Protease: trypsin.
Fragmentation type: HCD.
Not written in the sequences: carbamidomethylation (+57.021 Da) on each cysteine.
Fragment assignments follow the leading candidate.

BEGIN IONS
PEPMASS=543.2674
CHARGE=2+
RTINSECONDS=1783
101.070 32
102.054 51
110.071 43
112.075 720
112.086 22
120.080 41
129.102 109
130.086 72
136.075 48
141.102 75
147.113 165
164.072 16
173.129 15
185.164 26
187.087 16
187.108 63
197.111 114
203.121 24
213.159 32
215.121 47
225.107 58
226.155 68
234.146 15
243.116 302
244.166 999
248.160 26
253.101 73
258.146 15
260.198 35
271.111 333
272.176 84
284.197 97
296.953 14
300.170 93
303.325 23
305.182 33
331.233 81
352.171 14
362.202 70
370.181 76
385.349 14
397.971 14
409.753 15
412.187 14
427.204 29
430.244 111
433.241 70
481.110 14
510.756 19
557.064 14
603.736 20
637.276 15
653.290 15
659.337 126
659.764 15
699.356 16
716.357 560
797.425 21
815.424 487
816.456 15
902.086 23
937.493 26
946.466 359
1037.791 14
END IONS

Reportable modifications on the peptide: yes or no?
Yes, it is modified: acetylation on the N-terminus.

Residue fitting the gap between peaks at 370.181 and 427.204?
The two peaks differ by 57.023; this matches glycine (G), residue mass 57.021.

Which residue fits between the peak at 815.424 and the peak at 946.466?
Difference 131.042, in line with methionine (M) (residue mass 131.040).

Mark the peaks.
[(147.11, "y1+"), (248.16, "y2+"), (305.18, "y3+"), (362.20, "y4+"), (433.24, "y5+"), (659.34, "y7+"), (716.36, "y8+"), (815.42, "y9+"), (946.47, "y10+"), (271.11, "b2+"), (370.18, "b3+"), (427.20, "b4+"), (653.29, "b6+"), (129.10, "y1-H2O+"), (130.09, "y1-NH3+"), (253.10, "b2-H2O+"), (352.17, "b3-H2O+"), (112.08, "a1+"), (243.12, "a2+"), (102.05, "E immonium")]

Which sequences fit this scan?
1. (ac)-PMVGPEAGGTK (secure, 99%)

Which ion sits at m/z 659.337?
Assignment for m/z 659.337: y7+, i.e. the last 7 residues (PEAGGTK), charge 1+.